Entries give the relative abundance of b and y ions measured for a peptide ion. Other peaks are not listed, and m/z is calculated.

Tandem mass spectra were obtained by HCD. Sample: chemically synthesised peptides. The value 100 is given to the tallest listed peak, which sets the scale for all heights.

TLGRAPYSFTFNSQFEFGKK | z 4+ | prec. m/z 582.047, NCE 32
[147.113]=42 "y(1)";
[215.139]=51 "b(2)";
[275.208]=12 "y(2)";
[298.679]=18 "b(6)^2+";
[332.229]=33 "y(3)";
[423.727]=11 "b(8)^2+";
[428.262]=7 "b(4)";
[479.298]=55 "y(4)";
[485.753]=17 "y(8)^2+";
[497.261]=12 "b(9)^2+";
[499.299]=23 "b(5)";
[542.775]=33 "y(9)^2+";
[547.785]=18 "b(10)^2+";
[596.352]=12 "b(6)";
[608.340]=43 "y(5)";
[616.309]=63 "y(10)^2+";
[666.833]=60 "y(11)^2+";
[704.350]=85 "y(18)^3+";
[740.367]=19 "y(12)^2+";
[742.044]=18 "y(19)^3+";
[755.409]=100 "y(6)";
[759.415]=26 "b(7)";
[783.883]=30 "y(13)^2+";
[846.447]=29 "b(8)";
[865.415]=7 "y(14)^2+";
[883.467]=28 "y(7)";
[970.499]=68 "y(8)";
[993.515]=17 "b(9)";
[1027.510]=12 "y(17)^2+";
[1084.542]=65 "y(9)";
[1094.563]=10 "b(10)";
[1231.611]=25 "y(10)";
[1332.658]=14 "y(11)"

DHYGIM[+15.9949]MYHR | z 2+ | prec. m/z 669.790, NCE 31
[175.119]=19 "y(1)";
[253.093]=100 "b(2)";
[312.178]=3 "y(2)";
[416.156]=28 "b(3)";
[473.178]=9 "b(4)";
[475.241]=3 "y(3)";
[543.747]=3 "y(8)^2+";
[586.262]=6 "b(5)";
[612.276]=8 "y(9)^2+";
[753.317]=11 "y(5)";
[866.401]=5 "y(6)";
[923.423]=32 "y(7)";
[1086.486]=26 "y(8)"

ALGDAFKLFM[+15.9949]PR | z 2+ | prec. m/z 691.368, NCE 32
[175.119]=8 "y(1)";
[185.128]=54 "b(2)";
[242.150]=14 "b(3)";
[272.172]=29 "y(2)";
[357.177]=36 "b(4)";
[404.231]=15 "y(6)^2+";
[419.207]=21 "y(3)";
[428.214]=22 "b(5)";
[477.765]=11 "y(7)^2+";
[513.284]=21 "y(8)^2+";
[566.276]=68 "y(4)";
[570.797]=15 "y(9)^2+";
[575.282]=13 "b(6)";
[599.308]=68 "y(10)^2+";
[655.850]=35 "y(11)^2+";
[679.360]=100 "y(5)";
[703.377]=7 "b(7)";
[807.455]=72 "y(6)";
[816.461]=18 "b(8)";
[954.523]=43 "y(7)";
[963.530]=8 "b(9)";
[1025.560]=20 "y(8)";
[1110.565]=3 "b(10)";
[1140.587]=7 "y(9)";
[1197.609]=33 "y(10)"

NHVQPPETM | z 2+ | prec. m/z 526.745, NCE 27
[150.058]=41 "y(1)";
[251.106]=56 "y(2)";
[252.109]=23 "b(2)";
[288.648]=6 "b(5)^2+";
[337.174]=6 "b(6)^2+";
[351.178]=23 "b(3)";
[401.696]=3 "b(7)^2+";
[452.220]=13 "b(8)^2+";
[469.724]=1 "y(8)^2+";
[477.201]=6 "y(4)";
[479.236]=100 "b(4)";
[574.254]=57 "y(5)";
[576.289]=10 "b(5)";
[673.342]=2 "b(6)";
[802.384]=52 "b(7)";
[903.432]=21 "b(8)"

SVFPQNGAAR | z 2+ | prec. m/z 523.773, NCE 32
[175.119]=6 "y(1)";
[187.108]=25 "b(2)";
[246.156]=2 "y(2)";
[308.662]=1 "y(6)^2+";
[317.193]=1 "y(3)";
[334.176]=3 "b(3)";
[357.188]=63 "y(7)^2+";
[374.215]=5 "y(4)";
[430.722]=29 "y(8)^2+";
[431.229]=12 "b(4)";
[488.258]=18 "y(5)";
[616.316]=17 "y(6)";
[713.369]=100 "y(7)";
[860.437]=24 "y(8)"

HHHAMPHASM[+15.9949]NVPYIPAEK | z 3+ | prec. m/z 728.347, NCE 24
[147.113]=6 "y(1)";
[275.125]=81 "b(2)";
[276.155]=7 "y(2)";
[347.193]=2 "y(3)";
[409.226]=2 "y(7)^2+";
[412.184]=5 "b(3)";
[424.690]=15 "b(7)^2+";
[444.245]=66 "y(4)";
[460.209]=14 "b(8)^2+";
[483.221]=4 "b(4)";
[503.725]=5 "b(9)^2+";
[557.329]=4 "y(5)";
[577.243]=6 "b(10)^2+";
[614.262]=15 "b(5)";
[634.264]=16 "b(11)^2+";
[683.798]=84 "b(12)^2+";
[711.314]=3 "b(6)";
[736.864]=5 "y(13)^2+";
[785.390]=22 "y(14)^2+";
[813.856]=13 "b(14)^2+";
[817.445]=69 "y(7)";
[848.373]=7 "b(7)";
[850.910]=5 "y(15)^2+";
[870.398]=39 "b(15)^2+";
[886.429]=13 "y(16)^2+";
[916.514]=5 "y(8)";
[919.410]=4 "b(8)";
[954.443]=3 "b(17)^2+";
[954.958]=100 "y(17)^2+";
[1023.488]=7 "y(18)^2+";
[1030.557]=7 "y(9)";
[1177.592]=3 "y(10)";
[1264.624]=7 "y(11)";
[1335.661]=3 "y(12)";
[1366.589]=3 "b(12)"

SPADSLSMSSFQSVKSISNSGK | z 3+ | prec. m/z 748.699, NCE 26
[147.113]=30 "y(1)";
[185.092]=45 "b(2)";
[256.129]=25 "b(3)";
[371.156]=41 "b(4)";
[458.188]=23 "b(5)";
[571.272]=25 "b(6)";
[692.357]=16 "y(7)";
[728.376]=33 "y(14)^2+";
[820.452]=17 "y(8)";
[837.412]=100 "y(16)^2+";
[893.954]=48 "y(17)^2+";
[920.443]=18 "b(18)^2+";
[937.470]=50 "y(18)^2+";
[994.983]=52 "y(19)^2+";
[1030.502]=45 "y(20)^2+"

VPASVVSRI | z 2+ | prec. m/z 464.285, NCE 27
[132.102]=1 "y(1)";
[197.128]=10 "b(2)";
[268.166]=4 "b(3)";
[287.190]=1 "y(5)^2+";
[288.203]=1 "y(2)";
[355.198]=4 "b(4)";
[366.224]=1 "y(7)^2+";
[375.235]=4 "y(3)";
[398.737]=1 "b(8)^2+";
[414.751]=100 "y(8)^2+";
[454.266]=2 "b(5)";
[474.303]=14 "y(4)";
[553.334]=1 "b(6)";
[573.372]=8 "y(5)";
[660.404]=31 "y(6)";
[731.441]=35 "y(7)";
[828.494]=12 "y(8)"

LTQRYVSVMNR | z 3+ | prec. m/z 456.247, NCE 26
[175.119]=5 "y(1)";
[215.139]=10 "b(2)";
[260.139]=2 "y(4)^2+";
[289.162]=2 "y(2)";
[331.685]=6 "b(5)^2+";
[381.219]=2 "b(6)^2+";
[420.202]=28 "y(3)";
[424.735]=2 "b(7)^2+";
[499.299]=3 "b(4)";
[512.771]=6 "y(8)^2+";
[519.271]=13 "y(4)";
[576.801]=80 "y(9)^2+";
[606.303]=46 "y(5)";
[627.325]=100 "y(10)^2+";
[662.362]=7 "b(5)";
[705.371]=2 "y(6)";
[761.430]=6 "b(6)";
[848.462]=7 "b(7)"

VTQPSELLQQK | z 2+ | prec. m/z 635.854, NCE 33
[147.113]=5 "y(1)";
[201.123]=8 "b(2)";
[275.171]=8 "y(2)";
[329.182]=2 "b(3)";
[403.230]=14 "y(3)";
[423.240]=1 "y(7)^2+";
[426.235]=1 "b(4)";
[471.766]=15 "y(8)^2+";
[516.314]=23 "y(4)";
[629.398]=16 "y(5)";
[758.441]=8 "y(6)";
[845.473]=17 "y(7)";
[942.525]=100 "y(8)";
[1070.584]=3 "y(9)";
[1171.632]=1 "y(10)"